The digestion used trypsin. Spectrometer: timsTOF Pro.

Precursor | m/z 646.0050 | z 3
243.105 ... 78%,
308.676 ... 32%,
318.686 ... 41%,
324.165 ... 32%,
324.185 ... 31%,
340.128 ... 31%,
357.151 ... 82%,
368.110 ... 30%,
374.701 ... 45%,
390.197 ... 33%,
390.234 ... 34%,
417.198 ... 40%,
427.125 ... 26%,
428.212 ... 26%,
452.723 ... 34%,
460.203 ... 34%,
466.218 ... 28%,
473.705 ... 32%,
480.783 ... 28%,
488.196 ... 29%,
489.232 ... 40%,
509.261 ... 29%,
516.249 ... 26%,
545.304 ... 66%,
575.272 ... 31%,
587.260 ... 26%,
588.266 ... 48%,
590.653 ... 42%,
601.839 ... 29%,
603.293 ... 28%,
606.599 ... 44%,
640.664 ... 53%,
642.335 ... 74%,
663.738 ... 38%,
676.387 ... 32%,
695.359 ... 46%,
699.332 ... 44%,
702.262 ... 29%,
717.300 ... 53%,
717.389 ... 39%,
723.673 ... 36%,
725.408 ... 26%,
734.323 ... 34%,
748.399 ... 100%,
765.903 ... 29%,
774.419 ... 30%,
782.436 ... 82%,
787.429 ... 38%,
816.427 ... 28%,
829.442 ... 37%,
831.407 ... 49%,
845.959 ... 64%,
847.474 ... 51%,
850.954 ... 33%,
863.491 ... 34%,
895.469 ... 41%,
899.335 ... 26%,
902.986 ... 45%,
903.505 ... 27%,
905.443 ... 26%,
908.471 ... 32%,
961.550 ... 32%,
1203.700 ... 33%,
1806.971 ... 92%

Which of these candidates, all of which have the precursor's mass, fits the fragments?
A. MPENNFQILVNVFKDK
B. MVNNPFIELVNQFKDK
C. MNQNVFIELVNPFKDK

C (MNQNVFIELVNPFKDK).

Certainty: 0.99
Assignments: 308.676 y5-18^2, 357.151 internal NQN, 374.701 y6^2, 390.234 y3, 480.783 y8^2, 488.196 b4, 545.304 y9^2, 587.260 b5, 601.839 y10^2, 717.300 b6-17, 734.323 b6, 748.399 y6, 829.442 y7-18, 845.959 y14^2, 847.474 y7, 902.986 y15^2